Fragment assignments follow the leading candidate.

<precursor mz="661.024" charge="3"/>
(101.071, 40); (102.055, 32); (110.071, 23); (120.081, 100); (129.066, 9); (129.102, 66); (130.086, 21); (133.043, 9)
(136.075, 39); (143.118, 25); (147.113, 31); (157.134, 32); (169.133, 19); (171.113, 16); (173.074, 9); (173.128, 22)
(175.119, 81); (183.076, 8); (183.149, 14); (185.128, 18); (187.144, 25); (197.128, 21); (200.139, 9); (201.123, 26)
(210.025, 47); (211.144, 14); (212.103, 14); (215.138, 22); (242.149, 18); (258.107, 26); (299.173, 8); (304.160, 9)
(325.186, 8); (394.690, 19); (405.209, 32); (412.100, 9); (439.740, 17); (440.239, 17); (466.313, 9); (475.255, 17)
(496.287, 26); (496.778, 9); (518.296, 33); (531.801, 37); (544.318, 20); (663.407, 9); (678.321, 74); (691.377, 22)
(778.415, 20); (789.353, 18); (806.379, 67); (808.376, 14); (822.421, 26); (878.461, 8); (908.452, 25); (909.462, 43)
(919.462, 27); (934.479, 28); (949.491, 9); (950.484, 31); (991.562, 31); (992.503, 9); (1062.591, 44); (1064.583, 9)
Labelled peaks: y1+ +R (175.119); y2+ +E (304.160); y3+ +T (405.209); y4+ +L (518.296); y5+ +C[Carbamidomethyl] (678.321); y6+ +Q (806.379); y7+ +L (919.462); y16++ (934.479); b2+ +LP (211.144); b4+ +VR (466.313); b9+ (991.562); b9++ (496.287); b10+ +A (1062.591); b10++ (531.801); y6-NH3+ (789.353); y6-H2O++ (394.690); a2+ (183.149); int(GEA) (258.107); imm(Q) (101.071); imm(E) (102.055); imm(C(cam)) (133.043)
Call: LPVRLPEGEALQC[Carbamidomethyl]LTER 0.99
PTMs: carbamidomethylation on C13
Elemental formula: C85H145N25O27S
Neutral mass: 1980.050 Da
Order not fixed by the main ion series: V3-R4, L5-E9

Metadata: Derived from Homo sapiens. Recorded for this sample: strain: primary erythroid progenitor (CFU-E) cells; material: whole cell lysate; clinical group: healthy donor; treatment: unstimulated, growth factor deprived; method: label-free LC-MS/MS, Q Exactive. The protein sample was treated with trypsin for digestion. Peptides were fragmented with HCD.